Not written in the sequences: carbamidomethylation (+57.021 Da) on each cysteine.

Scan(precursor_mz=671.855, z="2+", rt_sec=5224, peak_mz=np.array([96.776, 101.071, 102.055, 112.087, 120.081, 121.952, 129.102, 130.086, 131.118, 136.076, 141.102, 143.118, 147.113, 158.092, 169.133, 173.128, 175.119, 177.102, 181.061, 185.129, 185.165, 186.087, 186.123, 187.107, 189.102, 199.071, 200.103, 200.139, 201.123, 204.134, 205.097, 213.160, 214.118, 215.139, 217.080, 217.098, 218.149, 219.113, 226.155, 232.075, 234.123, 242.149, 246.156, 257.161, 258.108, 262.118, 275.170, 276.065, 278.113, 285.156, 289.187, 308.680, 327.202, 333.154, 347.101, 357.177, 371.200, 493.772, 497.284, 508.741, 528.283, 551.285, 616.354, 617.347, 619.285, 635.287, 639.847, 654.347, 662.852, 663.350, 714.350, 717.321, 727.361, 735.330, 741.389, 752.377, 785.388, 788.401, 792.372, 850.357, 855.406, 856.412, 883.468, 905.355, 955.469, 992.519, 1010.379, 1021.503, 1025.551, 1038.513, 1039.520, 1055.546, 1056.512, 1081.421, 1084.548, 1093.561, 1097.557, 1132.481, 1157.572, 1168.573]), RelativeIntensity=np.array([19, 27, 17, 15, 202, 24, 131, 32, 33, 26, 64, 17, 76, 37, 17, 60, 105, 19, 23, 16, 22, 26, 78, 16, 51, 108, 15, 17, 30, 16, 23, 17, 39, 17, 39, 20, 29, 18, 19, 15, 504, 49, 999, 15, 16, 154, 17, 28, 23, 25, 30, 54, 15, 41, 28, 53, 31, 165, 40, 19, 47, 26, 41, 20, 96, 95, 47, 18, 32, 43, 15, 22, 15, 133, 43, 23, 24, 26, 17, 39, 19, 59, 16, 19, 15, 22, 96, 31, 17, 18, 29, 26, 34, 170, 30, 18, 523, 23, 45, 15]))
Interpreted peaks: 175.119 = y1 +R | 246.156 = y2 +A | 616.354 = y5 +RVD | 493.772 = y9^2 | 551.285 = y10^2 +D | 242.149 = b2 +LQ | 357.177 = b3 +D | 727.361 = b7 | 883.468 = b8 +R | 1097.557 = b10 +VD | 158.092 = y1-NH3 | 714.350 = y6-NH3 | 785.388 = y7-NH3 | 662.852 = p-H2O^2 | 663.350 = p-NH3^2 | 258.108 = internal AAD | 101.071 = imm(Q) | 112.087 = imm(R-NH3)
Candidates, best first:
1) LQDLAADRVDAR, fairly confident
Modified residues: none; Molecular formula: C55H95N19O20; Matched intensity: 37%; Backbone bonds with an ion: 6 of 11; Residues the ladder does not order: L1-Q2, L4-D7, V9-D10

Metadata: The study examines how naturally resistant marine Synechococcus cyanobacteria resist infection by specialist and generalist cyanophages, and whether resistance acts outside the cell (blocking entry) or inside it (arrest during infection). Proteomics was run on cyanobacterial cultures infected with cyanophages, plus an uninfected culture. Recorded for this sample: organism: Synechococcus; treatment: cyanophage infection. Enzymatic digestion was performed using trypsin. For these measurements the instrument was Q Exactive and fragmentation was done by HCD.